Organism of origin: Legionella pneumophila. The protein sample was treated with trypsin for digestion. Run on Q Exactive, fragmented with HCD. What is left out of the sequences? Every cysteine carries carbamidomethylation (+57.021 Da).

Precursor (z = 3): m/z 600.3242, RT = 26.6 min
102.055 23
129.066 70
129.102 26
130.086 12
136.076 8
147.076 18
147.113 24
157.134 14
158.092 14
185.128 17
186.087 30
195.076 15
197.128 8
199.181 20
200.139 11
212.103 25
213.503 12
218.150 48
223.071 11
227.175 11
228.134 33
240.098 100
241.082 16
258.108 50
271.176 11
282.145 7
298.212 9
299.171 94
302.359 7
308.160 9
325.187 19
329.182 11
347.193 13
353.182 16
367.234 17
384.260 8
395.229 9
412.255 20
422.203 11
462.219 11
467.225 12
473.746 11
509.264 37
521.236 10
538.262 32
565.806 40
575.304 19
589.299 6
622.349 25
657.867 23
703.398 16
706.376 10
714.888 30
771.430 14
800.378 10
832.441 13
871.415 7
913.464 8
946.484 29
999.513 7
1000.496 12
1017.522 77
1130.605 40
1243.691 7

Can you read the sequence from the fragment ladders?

Converting the precursor at m/z 600.3242 (3+) to neutral mass gives 1797.951 Da.

Take water plus a proton (19.018) as the start and read the y series from the C-terminus:
y1 147.113: +128.095 = K
y2 218.150: +71.037 = A
y3 347.193: +129.043 = E
y4 462.219: +115.026 = D
y5 575.304: +113.085 = L/I
y6 703.398: +128.094 = K
y7 832.441: +129.043 = E
y8 946.484: +114.043 = N
y9 1017.522: +71.038 = A
y10 1130.605: +113.083 = L/I
y11 1243.691: +113.086 = L/I
Remaining mass between the last y ion and MH+: 555.27 = residues not identified by this step

The steps fix (555.27 Da)LLANEKLDEAK, where a mass stands for residues that they leave open. L stands for leucine or isoleucine, which have the same mass.

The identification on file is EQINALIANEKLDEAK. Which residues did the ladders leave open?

555.27: EQINA, 555.265 by calculation
Peptide mass: 1797.947 Da (calculated).

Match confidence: 99%
Annotated peaks: 147.113 -> y1 | 218.150 -> y2 | 347.193 -> y3 | 462.219 -> y4 | 575.304 -> y5 | 703.398 -> y6 | 832.441 -> y7 | 946.484 -> y8 | 473.746 -> y8²⁺ | 1017.522 -> y9 | 509.264 -> y9²⁺ | 1130.605 -> y10 | 565.806 -> y10²⁺ | 1243.691 -> y11 | 622.349 -> y11²⁺ | 657.867 -> y12²⁺ | 714.888 -> y13²⁺ | 771.430 -> y14²⁺ | 258.108 -> b2 | 129.102 -> y1-H2O | 130.086 -> y1-NH3 | 200.139 -> y2-H2O | 329.182 -> y3-H2O | 999.513 -> y9-H2O | 1000.496 -> y9-NH3 | 706.376 -> y13-NH3²⁺ | 240.098 -> b2-H2O | 241.082 -> b2-NH3 | 353.182 -> b3-H2O | 467.225 -> b4-H2O | 538.262 -> b5-H2O | 102.055 -> a1 | 157.134 -> int AL-CO | 158.092 -> int NA-CO | 185.128 -> int AL | 186.087 -> int NA | 199.181 -> int LI-CO | 227.175 -> int LI | 228.134 -> int IN | 298.212 -> int ALI | 299.171 -> int INA | 412.255 -> int INAL